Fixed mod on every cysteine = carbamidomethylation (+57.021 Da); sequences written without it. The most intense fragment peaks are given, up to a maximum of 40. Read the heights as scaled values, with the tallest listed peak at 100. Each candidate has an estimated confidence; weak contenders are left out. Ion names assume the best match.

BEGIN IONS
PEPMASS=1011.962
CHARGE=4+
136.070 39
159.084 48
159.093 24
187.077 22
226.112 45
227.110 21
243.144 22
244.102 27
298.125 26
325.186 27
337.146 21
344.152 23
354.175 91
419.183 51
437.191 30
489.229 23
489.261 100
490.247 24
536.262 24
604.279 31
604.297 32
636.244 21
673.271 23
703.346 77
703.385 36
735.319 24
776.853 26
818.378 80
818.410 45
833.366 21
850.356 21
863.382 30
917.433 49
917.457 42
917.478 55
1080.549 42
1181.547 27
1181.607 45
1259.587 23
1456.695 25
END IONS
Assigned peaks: 159.09 is Imm-W; 325.19 is PLN internal; 354.18 is PQQ internal; 489.26 is y4; 604.28 is y5; 636.24 is PGGCTY internal; 703.35 is y6; 776.85 is y14 2+; 818.38 is y7; 917.46 is y8; 1181.55 is y10
Hits:
- YSWVSEEPLNYVGWQDGEPQQPGGCTYVDVDGAWR [0.60]
- anything else [0.40]

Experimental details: Sample origin: Homo sapiens. Recorded for this sample: strain: TIG-120; material: dermal fibroblast cells. Digested with trypsin. Acquired on TripleTOF 5600.